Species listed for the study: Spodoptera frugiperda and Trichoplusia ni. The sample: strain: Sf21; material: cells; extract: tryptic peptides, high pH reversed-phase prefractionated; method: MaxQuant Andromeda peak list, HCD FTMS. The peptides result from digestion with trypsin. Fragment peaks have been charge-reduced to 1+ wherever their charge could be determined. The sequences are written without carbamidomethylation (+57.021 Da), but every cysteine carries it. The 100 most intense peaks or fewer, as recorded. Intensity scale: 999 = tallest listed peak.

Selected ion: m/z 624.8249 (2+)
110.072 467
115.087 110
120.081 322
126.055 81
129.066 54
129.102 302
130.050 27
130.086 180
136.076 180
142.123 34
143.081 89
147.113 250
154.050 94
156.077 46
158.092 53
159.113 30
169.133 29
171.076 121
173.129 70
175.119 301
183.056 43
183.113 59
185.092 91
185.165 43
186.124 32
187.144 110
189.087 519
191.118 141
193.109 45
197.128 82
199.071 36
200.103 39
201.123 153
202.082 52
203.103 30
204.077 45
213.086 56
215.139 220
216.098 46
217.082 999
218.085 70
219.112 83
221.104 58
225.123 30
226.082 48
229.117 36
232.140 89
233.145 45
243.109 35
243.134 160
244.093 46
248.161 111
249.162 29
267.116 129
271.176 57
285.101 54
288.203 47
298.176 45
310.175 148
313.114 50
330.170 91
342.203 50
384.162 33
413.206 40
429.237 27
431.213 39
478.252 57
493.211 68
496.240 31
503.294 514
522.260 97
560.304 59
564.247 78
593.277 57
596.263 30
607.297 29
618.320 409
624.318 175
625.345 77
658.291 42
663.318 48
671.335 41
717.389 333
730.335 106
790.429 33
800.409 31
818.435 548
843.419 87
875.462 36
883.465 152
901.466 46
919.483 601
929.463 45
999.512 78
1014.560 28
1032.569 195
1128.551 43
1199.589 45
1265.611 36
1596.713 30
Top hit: SELTTVDSQIR
Posterior probability: 99%
Other possibilities: none
Formula: C51H89N15O21
Monoisotopic mass: 1247.6357 Da
Observed mass: 1247.635 Da
Fragment ions:
- b2, 217.082
- y8, 919.483
- y7, 818.435
- a2, 189.087
- y4, 503.294
- y5, 618.320
- y6, 717.389
- y1, 175.119
- internal LT, 215.139
- y9, 1032.569
- internal EL, 243.134
- internal TV, 201.123
- internal LT-CO, 187.144
- b3, 330.170
- internal TT-H2O, 185.092
- internal LT-H2O, 197.128
- internal TV-CO, 173.129
- b2 isotope, 218.085
- internal TV-H2O, 183.113
- y2-NH3, 271.176
- y1-NH3, 158.092
- y2, 288.203
- internal SQ, 216.098
- y8-H2O, 901.466
- b4-H2O, 413.206
- b4, 431.213
- b2-H2O, 199.071
- internal EL-H2O, 225.123
- internal TT, 203.103
- y9-H2O, 1014.560